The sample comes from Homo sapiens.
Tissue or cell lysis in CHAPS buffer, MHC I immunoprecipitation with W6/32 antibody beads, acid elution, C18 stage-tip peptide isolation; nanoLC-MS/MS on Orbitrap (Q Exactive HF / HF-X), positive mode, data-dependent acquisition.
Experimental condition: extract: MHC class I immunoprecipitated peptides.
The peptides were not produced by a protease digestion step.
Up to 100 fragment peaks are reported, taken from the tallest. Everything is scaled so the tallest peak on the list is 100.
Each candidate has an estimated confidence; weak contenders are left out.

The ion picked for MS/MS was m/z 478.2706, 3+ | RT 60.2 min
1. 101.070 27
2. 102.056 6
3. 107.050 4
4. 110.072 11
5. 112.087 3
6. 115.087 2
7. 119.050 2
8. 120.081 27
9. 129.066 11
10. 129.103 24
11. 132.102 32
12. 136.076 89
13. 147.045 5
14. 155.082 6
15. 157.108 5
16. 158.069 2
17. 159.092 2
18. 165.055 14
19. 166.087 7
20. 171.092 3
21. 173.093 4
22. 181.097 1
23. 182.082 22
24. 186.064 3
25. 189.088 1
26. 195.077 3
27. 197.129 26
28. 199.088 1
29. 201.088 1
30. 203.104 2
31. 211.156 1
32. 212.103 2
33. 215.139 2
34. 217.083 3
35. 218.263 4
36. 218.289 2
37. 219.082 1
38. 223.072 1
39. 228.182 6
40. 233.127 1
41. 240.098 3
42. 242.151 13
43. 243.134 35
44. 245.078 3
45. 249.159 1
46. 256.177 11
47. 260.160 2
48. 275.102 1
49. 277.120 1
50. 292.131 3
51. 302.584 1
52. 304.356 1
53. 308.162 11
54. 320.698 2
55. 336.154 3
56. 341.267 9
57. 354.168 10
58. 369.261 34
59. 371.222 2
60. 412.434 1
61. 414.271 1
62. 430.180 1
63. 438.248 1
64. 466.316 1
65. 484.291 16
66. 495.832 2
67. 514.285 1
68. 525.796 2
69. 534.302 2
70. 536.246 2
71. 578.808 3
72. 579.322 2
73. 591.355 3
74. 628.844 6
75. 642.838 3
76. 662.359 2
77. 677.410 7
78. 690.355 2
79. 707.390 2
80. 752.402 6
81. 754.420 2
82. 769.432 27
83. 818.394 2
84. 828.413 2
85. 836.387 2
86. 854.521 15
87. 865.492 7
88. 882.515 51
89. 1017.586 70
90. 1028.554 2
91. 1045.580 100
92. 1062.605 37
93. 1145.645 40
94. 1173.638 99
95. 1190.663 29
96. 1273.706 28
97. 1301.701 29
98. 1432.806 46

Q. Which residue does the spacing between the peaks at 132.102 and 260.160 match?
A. Subtraction gives 128.058, which matches the residue mass of glutamine (Q) (128.059).

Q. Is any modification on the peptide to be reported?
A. None.

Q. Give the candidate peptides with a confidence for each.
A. RVIDRELYQQL - 99%

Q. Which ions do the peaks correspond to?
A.
immonium Q 101.070
immonium E 102.056
immonium R-NH3 112.087
y1 132.102
immonium Y 136.076
a2 228.182
y2-H2O 242.151
y2-NH3 243.134
b2 256.177
y2 260.160
int. YQ 292.131
b5^2 320.698
a3 341.267
b3 369.261
b4 484.291
b8-H2O^2 514.285
b9-NH3^2 578.808
b10-NH3^2 642.838
b6-NH3 752.402
b6 769.432
a7 854.521
b7-NH3 865.492
b7 882.515
a8 1017.586
b8-NH3 1028.554
b8 1045.580
a9 1145.645
b9 1173.638
a10 1273.706
b10 1301.701

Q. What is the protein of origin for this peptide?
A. Plectin (PLEC, Q15149), residues 3127 to 3137.